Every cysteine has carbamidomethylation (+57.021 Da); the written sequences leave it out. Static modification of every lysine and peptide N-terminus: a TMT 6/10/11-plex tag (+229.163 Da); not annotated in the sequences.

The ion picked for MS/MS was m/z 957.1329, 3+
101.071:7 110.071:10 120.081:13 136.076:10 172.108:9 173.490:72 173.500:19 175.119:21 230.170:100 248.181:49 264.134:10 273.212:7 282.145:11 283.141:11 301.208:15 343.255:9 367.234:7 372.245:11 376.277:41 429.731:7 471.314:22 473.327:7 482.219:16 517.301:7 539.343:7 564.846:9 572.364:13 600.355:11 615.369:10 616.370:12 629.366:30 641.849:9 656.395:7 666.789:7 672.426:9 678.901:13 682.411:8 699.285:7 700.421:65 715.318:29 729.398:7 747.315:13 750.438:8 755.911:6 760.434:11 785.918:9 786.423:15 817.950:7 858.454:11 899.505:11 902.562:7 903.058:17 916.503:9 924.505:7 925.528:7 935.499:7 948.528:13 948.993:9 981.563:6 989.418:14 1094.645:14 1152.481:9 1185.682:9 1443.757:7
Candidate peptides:
  LQTQPPSLPGQPPM[+15.9949]YSGTFDCFR: 99%
Molecular formula: C125[13C]4H194N31[15N]O38S2 | Theoretical neutral mass: 2868.3778 Da | Precursor error: -0.3 ppm | Share of listed intensity explained: 42% | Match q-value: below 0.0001 | Source protein: Mitochondrial carnitine/acylcarnitine carrier protein (SLC25A20, A0A8D1QS37) | Location: 38-60 | Measured neutral mass: 2868.377 Da | Residues whose order the peaks leave open: P5-S7, P9-Q11, P12-M14, S16-D20, C21-F22
Fragment assignments:
m/z 175.119: y1
m/z 482.219: y3
m/z 989.418: y8
m/z 1152.481: y9
m/z 747.315: y12^2+
m/z 343.255: b1
m/z 471.314: b2
m/z 572.364: b3
m/z 700.421: b4
m/z 981.563: b7
m/z 1094.645: b8
m/z 715.318: y12-CH4SO^2+
m/z 682.411: b4-H2O
m/z 672.426: a4
m/z 264.134: int. PPS-H2O
m/z 282.145: int. PPS
m/z 283.141: int. PGQ
m/z 101.071: immonium Q
m/z 120.081: immonium F
m/z 136.076: immonium Y
m/z 230.170: cleaved tag

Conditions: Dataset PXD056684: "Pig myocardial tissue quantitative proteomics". The biological material was derived from Sus scrofa domesticus. Sample conditions: strain: Large White; material: myocardial tissue. The protease here was trypsin. Recorded with HCD fragmentation (instrument: Orbitrap Fusion).